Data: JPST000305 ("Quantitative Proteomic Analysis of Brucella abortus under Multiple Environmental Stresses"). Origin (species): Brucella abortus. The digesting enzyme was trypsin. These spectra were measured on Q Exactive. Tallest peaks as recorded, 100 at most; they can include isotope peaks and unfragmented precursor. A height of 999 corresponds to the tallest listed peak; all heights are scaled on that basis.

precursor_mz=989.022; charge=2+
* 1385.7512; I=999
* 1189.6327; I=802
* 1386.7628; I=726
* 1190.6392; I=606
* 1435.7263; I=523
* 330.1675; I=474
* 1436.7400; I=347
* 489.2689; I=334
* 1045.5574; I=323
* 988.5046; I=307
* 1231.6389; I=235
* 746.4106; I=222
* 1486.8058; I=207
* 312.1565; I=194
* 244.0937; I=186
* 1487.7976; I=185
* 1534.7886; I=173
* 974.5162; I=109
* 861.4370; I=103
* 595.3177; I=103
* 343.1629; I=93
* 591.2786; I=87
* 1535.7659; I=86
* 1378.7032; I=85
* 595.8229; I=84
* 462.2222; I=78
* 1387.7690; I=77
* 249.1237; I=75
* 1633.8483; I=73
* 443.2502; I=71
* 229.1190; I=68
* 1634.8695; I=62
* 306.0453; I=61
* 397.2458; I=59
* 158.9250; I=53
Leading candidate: LDTLVGFWAIDEKPTGSK, very strong, 99%
Elemental formula: C91H141N21O28 | Monoisotopic mass: 1976.0255 Da | Explained intensity: 39% | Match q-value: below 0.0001 | From protein: Glycine--tRNA ligase beta subunit (glyS, Q57EW1) | Protein's organism: Brucella abortus | Neutral mass: 1976.029 Da | Stretches of unproven order: L1-D2, E12-K13, P14-K18
Fragment matches: 229.1190 b2, 312.1565 b3-H2O, 330.1675 b3, 443.2502 b4, 489.2689 y5, 746.4106 b7, 861.4370 y8, 974.5162 y9, 1045.5574 y10, 1231.6389 b11, 1378.7032 y12, 1435.7263 y13, 1436.7400 y13 iso1, 1534.7886 y14
Another precursor seems to contribute: GGEVFTPVPNGTFLNGITR/2 at m/z 988.52, with 244.0937 b3, 343.1629 b4, 591.2786 b6, 1189.6327 y11, 1385.7512 y13, 1486.8058 y14